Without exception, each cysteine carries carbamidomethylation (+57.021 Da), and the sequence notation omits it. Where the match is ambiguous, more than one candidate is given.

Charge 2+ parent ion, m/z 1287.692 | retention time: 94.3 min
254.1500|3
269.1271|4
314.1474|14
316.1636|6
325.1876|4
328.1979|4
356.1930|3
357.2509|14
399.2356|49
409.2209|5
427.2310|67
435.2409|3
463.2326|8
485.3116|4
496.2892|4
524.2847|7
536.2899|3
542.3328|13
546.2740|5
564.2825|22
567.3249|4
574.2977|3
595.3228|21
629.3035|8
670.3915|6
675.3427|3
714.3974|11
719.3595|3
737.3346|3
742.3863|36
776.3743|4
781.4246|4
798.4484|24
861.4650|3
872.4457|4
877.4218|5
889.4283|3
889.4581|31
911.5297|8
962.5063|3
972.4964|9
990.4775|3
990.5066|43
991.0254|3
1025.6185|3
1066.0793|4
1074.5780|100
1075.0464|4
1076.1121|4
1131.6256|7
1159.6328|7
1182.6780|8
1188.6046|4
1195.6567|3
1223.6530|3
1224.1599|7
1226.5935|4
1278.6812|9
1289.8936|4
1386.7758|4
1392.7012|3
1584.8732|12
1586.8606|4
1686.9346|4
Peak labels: 357.2509 -> y3, 485.3116 -> y5, 542.3328 -> y6, 670.3915 -> y7, 798.4484 -> y8, 911.5297 -> y9, 1182.6780 -> y12, 1386.7758 -> y14, 1584.8732 -> y16, 1074.5780 -> y21++, 1159.6328 -> y23++, 1223.6530 -> y25++, 314.1474 -> b5, 427.2310 -> b6, 524.2847 -> b7, 595.3228 -> b8, 742.3863 -> b9, 889.4581 -> b10, 990.5066 -> b11, 1188.6046 -> b13, 1392.7012 -> b15, 781.4246 -> y8-NH3, 1066.0793 -> y21-NH3++, 409.2209 -> b6-H2O, 972.4964 -> b11-H2O, 399.2356 -> a6, 496.2892 -> a7, 567.3249 -> a8, 714.3974 -> a9, 861.4650 -> a10, 962.5063 -> a11, 1278.6812 -> p-H2O++, 316.1636 -> internal PAF, 463.2326 -> internal PAFF, 564.2825 -> internal PAFFT, 1224.1599 -> y25++ isotope
Interpretation: AGGAGIPAFFTPTGFGTLIQQGGAPIK, almost certain, 99%
Calculated monoisotopic mass: 2573.3642 Da

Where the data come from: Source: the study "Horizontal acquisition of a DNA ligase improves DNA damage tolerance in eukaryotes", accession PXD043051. The sample was taken from Adineta vaga. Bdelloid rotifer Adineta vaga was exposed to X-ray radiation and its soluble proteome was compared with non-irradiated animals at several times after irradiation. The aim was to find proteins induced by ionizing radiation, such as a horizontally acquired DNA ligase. The sample: material: whole animal soluble protein extract. Digested with trypsin. Source instrument: timsTOF Pro.